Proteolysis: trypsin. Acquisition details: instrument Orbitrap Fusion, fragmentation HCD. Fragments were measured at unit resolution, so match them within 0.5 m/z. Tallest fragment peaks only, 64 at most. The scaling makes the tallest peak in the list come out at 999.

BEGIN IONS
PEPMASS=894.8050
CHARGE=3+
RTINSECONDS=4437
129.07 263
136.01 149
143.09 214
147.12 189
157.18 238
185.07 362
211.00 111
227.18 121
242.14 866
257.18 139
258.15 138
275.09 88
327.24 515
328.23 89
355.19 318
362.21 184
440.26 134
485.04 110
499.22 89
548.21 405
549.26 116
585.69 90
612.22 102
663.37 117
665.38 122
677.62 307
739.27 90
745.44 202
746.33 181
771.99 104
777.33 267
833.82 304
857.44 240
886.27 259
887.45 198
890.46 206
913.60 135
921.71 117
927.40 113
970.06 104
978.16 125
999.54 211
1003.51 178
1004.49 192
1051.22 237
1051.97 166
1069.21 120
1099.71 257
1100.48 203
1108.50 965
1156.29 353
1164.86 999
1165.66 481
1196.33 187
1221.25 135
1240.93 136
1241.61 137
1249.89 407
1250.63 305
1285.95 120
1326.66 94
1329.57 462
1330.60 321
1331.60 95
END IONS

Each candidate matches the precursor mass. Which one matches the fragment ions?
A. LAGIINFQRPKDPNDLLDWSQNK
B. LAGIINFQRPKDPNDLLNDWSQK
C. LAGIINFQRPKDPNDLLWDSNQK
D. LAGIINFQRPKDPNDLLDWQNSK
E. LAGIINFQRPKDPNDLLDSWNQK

Answer: B

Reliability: very high
Fragment assignments: 129.07 is y1-H2O, 147.12 is y1, 157.18 is a2, 185.07 is b2, 242.14 is b3, 257.18 is y2-H2O, 275.09 is y2, 327.24 is a4, 355.19 is b4, 362.21 is y3, 440.26 is a5, 548.21 is y4, 549.26 is y4 M+1, 663.37 is y5, 665.38 is y11(2+), 677.62 is b12(2+), 739.27 is y18(3+), 777.33 is y6, 833.82 is y21(3+), 857.44 is b8, 890.46 is y7, 913.60 is y15(2+), 1003.51 is y8, 1051.22 is y17(2+), 1108.50 is y18(2+), 1164.86 is y19(2+), 1221.25 is y20(2+), 1249.89 is y21(2+), 1329.57 is y11, 1330.60 is y11 M+1